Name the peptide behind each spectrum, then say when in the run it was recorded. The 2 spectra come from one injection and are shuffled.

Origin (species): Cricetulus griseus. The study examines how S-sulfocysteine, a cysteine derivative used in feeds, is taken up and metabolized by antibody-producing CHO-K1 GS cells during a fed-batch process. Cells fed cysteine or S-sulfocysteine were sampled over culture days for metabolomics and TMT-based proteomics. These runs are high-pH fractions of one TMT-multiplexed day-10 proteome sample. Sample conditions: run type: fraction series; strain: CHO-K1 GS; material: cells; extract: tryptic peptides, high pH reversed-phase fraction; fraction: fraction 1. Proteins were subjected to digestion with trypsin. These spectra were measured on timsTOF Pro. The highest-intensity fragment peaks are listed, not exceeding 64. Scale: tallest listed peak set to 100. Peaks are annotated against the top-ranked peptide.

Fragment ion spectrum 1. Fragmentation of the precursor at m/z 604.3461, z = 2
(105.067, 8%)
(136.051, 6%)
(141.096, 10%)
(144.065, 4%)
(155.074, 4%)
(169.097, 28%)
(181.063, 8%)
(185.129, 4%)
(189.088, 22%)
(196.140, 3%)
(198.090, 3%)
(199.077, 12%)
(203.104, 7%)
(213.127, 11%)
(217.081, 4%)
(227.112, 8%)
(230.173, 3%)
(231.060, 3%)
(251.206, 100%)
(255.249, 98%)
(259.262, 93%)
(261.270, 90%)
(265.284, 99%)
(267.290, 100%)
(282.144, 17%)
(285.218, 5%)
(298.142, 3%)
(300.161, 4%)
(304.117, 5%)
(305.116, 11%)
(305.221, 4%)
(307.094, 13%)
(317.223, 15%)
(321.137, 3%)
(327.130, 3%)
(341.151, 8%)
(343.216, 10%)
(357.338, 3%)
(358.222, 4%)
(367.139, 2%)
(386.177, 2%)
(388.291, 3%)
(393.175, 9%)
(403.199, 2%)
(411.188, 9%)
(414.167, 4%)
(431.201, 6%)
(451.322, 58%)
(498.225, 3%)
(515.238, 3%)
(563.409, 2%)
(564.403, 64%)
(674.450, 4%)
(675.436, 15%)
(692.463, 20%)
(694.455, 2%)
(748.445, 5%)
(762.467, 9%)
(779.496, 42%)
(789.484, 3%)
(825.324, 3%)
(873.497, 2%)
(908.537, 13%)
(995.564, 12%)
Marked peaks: 451.322 is y1 +K[+304.2071], 564.403 is y2 +L, 692.463 is y3 +Q, 779.496 is y4 +S, 908.537 is y5 +E, 995.564 is y6 +S, 213.127 is b2 +[+42.0106]-AV, 300.161 is b3 +S, 674.450 is y3-H2O, 675.436 is y3-NH3, 762.467 is y4-NH3, 282.144 is b3-H2O, 411.188 is b4-H2O, 498.225 is b5-H2O, 185.129 is a2, 304.117 is int SES
Peptide call: [+42.0106]-AVSESQLK[+304.2071] (99%)
Recorded at 80.9 min

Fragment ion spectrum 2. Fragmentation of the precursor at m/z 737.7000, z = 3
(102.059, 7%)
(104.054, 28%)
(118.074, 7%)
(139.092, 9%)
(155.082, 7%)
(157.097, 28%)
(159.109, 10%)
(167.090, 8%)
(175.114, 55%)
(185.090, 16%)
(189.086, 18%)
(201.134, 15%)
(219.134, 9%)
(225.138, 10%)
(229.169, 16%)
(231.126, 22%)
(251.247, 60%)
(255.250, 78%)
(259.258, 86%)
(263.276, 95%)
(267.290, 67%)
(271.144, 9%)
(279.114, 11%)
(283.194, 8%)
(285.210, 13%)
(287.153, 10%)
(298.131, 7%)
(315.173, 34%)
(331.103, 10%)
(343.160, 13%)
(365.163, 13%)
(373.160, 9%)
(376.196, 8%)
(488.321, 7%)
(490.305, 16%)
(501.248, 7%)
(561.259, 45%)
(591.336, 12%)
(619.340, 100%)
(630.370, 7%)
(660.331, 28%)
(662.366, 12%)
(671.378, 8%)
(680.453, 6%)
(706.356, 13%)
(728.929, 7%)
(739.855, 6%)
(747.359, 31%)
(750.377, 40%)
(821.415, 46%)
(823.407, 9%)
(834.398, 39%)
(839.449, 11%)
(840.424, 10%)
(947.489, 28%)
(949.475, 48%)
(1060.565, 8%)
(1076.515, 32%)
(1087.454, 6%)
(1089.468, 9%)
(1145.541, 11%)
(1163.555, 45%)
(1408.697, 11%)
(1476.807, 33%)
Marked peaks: 561.259 is y5, 660.331 is y6 +V, 747.359 is y7 +S, 834.398 is y8 +S, 947.489 is y9 +I, 1076.515 is y10 +E, 1163.555 is y11 +S, 619.340 is b3 +[+304.2071]-NAE, 750.377 is b4 +M, 821.415 is b5 +A, 949.475 is b6 +Q, 1145.541 is y11-H2O, 591.336 is a3, 104.054 is imm. M
Peptide call: [+304.2071]-NAEMAQVSEISSVPSSDR (99%)
Recorded at 95.8 min